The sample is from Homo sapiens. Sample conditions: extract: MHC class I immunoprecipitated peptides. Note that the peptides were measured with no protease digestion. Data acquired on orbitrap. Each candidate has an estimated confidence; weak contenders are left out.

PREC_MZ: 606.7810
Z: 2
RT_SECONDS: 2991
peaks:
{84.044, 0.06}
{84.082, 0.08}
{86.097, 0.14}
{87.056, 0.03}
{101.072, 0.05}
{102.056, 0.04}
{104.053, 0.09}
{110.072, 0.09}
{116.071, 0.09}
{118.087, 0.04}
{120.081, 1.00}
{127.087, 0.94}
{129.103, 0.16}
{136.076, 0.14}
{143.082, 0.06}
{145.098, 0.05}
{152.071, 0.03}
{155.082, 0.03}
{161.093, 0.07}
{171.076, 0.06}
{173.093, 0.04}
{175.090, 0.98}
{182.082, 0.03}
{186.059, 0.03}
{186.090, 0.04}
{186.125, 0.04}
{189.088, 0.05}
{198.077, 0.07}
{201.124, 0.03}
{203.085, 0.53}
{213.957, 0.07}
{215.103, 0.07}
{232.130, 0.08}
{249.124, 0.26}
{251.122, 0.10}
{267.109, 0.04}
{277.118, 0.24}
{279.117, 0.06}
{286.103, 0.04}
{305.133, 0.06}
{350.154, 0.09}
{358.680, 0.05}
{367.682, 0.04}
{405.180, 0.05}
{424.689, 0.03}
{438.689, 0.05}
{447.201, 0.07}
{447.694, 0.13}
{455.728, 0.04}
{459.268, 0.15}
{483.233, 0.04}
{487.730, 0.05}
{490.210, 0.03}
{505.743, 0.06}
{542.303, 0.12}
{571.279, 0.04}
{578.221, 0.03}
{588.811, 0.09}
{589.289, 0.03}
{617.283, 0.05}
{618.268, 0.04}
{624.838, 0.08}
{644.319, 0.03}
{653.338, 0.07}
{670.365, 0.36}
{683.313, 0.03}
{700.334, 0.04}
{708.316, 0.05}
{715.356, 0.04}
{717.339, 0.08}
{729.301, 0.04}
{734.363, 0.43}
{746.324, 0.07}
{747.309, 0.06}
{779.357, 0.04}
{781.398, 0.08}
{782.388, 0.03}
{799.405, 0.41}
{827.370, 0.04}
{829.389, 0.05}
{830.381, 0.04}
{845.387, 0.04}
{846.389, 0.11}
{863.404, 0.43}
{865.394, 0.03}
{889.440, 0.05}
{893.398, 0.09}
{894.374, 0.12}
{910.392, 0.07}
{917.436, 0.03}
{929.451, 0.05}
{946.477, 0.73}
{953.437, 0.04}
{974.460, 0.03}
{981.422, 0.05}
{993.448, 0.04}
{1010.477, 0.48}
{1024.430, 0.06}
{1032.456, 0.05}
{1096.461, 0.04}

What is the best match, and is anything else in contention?
AMFEQM(+15.99)RANV
Confidence: 99%

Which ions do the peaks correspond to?
84.044 → imm E-18
87.056 → imm N
101.072 → imm Q
102.056 → imm E
104.053 → imm M
118.087 → y1
120.081 → imm F
175.090 → a2
203.085 → b2
215.103 → y2-17
232.130 → y2
249.124 → internal FE-28
251.122 → internal MF-28
277.118 → internal FE
279.117 → internal MF
350.154 → b3
367.682 → y6^2+
405.180 → internal FEQ
459.268 → y4
505.743 → y8^2+
542.303 → y5-64
670.365 → y6-64
717.339 → y6-17
734.363 → y6
799.405 → y7-64
845.387 → y7-18
846.389 → b7-64
863.404 → y7
910.392 → b7
917.436 → b8-64
946.477 → y8-64
953.437 → a8
981.422 → b8
993.448 → y8-17
1010.477 → y8

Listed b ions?
b2, b3, b7 and b8.